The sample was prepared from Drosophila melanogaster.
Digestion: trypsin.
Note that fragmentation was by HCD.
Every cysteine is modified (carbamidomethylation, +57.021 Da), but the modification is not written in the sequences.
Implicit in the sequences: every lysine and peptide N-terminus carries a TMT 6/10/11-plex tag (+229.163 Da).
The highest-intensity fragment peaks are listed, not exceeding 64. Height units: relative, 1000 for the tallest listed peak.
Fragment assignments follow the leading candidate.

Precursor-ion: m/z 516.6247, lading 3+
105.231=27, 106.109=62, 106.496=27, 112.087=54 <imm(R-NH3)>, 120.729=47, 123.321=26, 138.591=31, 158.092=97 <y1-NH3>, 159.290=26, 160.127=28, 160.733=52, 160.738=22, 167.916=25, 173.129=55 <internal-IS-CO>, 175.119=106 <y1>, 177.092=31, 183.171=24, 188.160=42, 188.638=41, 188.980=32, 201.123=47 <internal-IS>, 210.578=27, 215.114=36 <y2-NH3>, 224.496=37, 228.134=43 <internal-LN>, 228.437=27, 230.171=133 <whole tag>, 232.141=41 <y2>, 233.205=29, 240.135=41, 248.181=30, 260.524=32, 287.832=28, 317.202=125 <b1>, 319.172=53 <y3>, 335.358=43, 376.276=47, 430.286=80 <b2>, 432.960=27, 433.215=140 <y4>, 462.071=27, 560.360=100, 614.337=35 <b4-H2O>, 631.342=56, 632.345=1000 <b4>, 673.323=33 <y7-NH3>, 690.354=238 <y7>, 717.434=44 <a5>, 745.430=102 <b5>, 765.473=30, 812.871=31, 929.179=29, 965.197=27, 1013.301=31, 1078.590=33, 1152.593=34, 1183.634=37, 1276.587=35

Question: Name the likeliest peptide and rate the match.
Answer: {"SISDLIGSLNSGR": "99%"}

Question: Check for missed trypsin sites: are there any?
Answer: There are none.